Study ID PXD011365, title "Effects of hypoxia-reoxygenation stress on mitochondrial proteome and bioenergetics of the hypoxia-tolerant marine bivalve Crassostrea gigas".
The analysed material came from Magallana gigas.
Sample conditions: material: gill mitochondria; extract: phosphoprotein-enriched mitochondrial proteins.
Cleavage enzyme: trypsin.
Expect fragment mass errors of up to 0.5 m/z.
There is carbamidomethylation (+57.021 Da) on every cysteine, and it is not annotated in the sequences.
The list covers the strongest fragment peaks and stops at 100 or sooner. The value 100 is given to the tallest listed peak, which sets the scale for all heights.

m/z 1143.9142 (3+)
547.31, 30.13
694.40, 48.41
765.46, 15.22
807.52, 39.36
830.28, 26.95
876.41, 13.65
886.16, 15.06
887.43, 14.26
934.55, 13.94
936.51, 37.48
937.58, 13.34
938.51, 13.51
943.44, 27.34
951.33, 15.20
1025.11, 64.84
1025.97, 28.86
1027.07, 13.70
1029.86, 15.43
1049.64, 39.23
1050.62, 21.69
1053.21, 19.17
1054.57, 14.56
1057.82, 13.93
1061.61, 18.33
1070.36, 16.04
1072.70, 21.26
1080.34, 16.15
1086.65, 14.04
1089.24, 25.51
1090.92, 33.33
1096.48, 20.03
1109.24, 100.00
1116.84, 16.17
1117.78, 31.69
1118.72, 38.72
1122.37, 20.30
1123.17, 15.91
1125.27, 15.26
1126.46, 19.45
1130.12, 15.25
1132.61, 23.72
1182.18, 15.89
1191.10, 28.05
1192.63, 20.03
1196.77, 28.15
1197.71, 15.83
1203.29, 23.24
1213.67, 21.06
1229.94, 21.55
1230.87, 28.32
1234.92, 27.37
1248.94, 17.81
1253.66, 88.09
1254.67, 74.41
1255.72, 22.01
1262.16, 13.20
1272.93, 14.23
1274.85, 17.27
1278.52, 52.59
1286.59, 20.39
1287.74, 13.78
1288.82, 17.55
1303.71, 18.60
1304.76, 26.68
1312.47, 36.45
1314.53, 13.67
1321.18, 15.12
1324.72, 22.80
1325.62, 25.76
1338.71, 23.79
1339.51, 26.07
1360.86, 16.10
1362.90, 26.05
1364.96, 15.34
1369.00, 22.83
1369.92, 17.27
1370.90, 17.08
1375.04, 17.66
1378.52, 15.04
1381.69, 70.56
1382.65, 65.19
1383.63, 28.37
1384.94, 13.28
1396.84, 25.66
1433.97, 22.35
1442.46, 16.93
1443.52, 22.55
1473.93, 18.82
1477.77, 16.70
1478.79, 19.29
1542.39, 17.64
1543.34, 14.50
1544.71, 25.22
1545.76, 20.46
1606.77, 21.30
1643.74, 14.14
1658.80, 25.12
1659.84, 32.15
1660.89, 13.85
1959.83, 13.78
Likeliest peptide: LLTSEM[Oxidation]GKPLAESVGELNYGAGFLELFAEEAK
Match confidence: firm
Not ruled out: none found
Mods: oxidation on M6
Molecular formula: C154H241N35O51S
Calculated mass: 3428.7061 Da
Share of listed intensity explained: 44%
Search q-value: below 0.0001
Measured neutral mass: 3428.721 Da
Residues the ladder does not order: L1-K8, P9-L10, A11-E12, S13-G15, E16-N18, A31-K32
Interpreted peaks:
y5 547.31
y6 694.40
y7 807.52
y8 936.51
y9 1049.64
y10 1196.77
y11 1253.66
y12 1324.72
y13 1381.69
y14 1544.71
y17^2+ 951.33
y20^2+ 1072.70
b8 876.41
b10 1086.65
b15^2+ 765.46
b18^2+ 943.44
b19^2+ 1025.11
b21^2+ 1089.24
b22^2+ 1117.78
b23^2+ 1191.10
b25^2+ 1312.47
b26^2+ 1369.00
b27^2+ 1442.46
b28^2+ 1477.77
b29^2+ 1542.39
b30^2+ 1606.77
b18-H2O^2+ 934.55
b23-H2O^2+ 1182.18
b16^2+ or y15^2+ 830.28
y8 isotope 937.58
y9 isotope 1050.62
y10 isotope 1197.71
y11 isotope 1254.67
y13 isotope 1382.65
y14 isotope 1545.76